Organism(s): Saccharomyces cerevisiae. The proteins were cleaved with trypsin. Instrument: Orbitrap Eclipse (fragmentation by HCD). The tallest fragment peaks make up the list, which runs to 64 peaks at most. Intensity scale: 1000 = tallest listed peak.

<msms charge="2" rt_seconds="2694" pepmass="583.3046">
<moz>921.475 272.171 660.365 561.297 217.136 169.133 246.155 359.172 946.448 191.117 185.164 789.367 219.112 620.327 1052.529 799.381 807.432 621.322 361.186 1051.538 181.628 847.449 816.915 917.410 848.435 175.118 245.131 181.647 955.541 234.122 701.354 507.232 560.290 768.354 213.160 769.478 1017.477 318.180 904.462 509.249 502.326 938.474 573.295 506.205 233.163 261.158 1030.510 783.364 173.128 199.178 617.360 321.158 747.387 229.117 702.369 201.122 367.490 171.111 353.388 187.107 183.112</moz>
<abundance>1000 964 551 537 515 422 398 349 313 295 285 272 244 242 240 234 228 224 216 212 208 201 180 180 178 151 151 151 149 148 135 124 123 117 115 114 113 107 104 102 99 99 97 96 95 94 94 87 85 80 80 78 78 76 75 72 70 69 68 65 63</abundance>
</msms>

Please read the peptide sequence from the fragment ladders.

Precursor m/z 583.3046, charge 2+, neutral mass 1164.595 Da.

For the y series, read from the C-terminus and start from water plus a proton (19.018):
y1 175.118: +156.100 = R
y2 246.155: +71.037 = A
y3 361.186: +115.031 = D
y5 561.297: +200.111 = maybe L/I + S, or T + V; order not shown
y6 660.365: +99.068 = V
y7 807.432: +147.067 = F
y8 921.475: +114.043 = N
Taking the last y ion from MH+ leaves 244.13 = maybe F + P, or L/I + M; order not shown

The b series goes from the N-terminus, and its starting value is a proton (1.007):
b2 245.131: +244.124 = maybe F + P, or L/I + M; order not shown
b3 359.172: +114.041 = N

Partial sequence: [244.124 Da]NFV[200.111 Da]DAR.

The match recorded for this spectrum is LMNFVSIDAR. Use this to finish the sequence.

LM weighs 244.125, for the gap of 244.124.
SI weighs 200.116, for the gap of 200.111.
Whole peptide: calculated 1164.596 Da, measured 1164.595.

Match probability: 0.99
Fragment assignments: 175.12 y1, 217.14 a2, 245.13 b2, 246.16 y2, 359.17 b3, 361.19 y3, 561.30 y5, 660.37 y6, 807.43 y7, 921.48 y8